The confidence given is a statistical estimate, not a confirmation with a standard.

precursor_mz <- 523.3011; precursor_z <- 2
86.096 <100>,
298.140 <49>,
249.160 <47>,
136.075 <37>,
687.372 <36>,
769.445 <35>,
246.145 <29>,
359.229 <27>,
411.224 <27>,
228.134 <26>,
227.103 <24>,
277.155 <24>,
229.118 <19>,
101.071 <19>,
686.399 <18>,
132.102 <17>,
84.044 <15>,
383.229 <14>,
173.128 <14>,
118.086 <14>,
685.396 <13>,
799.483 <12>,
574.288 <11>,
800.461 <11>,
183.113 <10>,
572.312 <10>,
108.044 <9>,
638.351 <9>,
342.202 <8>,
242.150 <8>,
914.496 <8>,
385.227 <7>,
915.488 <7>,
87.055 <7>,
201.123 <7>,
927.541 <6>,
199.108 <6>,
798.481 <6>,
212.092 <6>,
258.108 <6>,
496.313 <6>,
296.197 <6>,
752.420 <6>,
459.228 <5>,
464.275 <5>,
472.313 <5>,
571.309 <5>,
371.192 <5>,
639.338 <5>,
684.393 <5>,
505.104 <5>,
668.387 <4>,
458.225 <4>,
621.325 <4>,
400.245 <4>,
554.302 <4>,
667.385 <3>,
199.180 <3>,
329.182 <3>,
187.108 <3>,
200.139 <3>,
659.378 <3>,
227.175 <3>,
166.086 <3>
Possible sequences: {"YIPEAILNL": "99%"}
Calculated monoisotopic mass: 1044.5855 Da
Mass error: +2.0 ppm
Backbone bonds with an ion: 5 of 8
Source protein: DISP complex protein LRCH3 (LRCH3, Q96II8)
Protein's organism: Homo sapiens
Order not fixed by the main ion series: Y1-I2, P3-A5
Peak identities: 84.044 is immonium E-H2O; 86.096 is immonium L/I; 87.055 is immonium N; 132.102 is y1; 136.075 is immonium Y; 199.108 is PE-CO internal; 199.180 is IL-CO internal; 227.103 is PE internal; 227.175 is IL internal; 228.134 is y2-H2O; 229.118 is y2-NH3; 246.145 is y2; 249.160 is a2; 277.155 is b2; 298.140 is PEA internal; 342.202 is y3-NH3; 359.229 is y3; 411.224 is IPEA internal; 472.313 is y4; 574.288 is b5; 638.351 is PEAILN internal; 659.378 is a6; 687.372 is b6; 752.420 is y7-NH3; 769.445 is y7; 800.461 is b7; 914.496 is b8
Further peaks fit a co-eluting peptide: SLQELLIQV, charge 2, m/z 521.81; its peaks: 118.086 is y1; 201.123 is b2; 329.182 is b3; 458.225 is b4; 571.309 is b5; 684.393 is b6

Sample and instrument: This sample is of Homo sapiens origin. The sample: run type: fraction series; strain: SK-N-MC expressing HLA-A*02:01; material: cells; health: Ewing sarcoma; treatment: interferon gamma; dose: 100 IU/mL; time: 24 h; extract: HLA class I peptides (bb7.2 immunoprecipitation); fraction: 5. Undigested sample; no protease applied. Instrument: Orbitrap Fusion, HCD.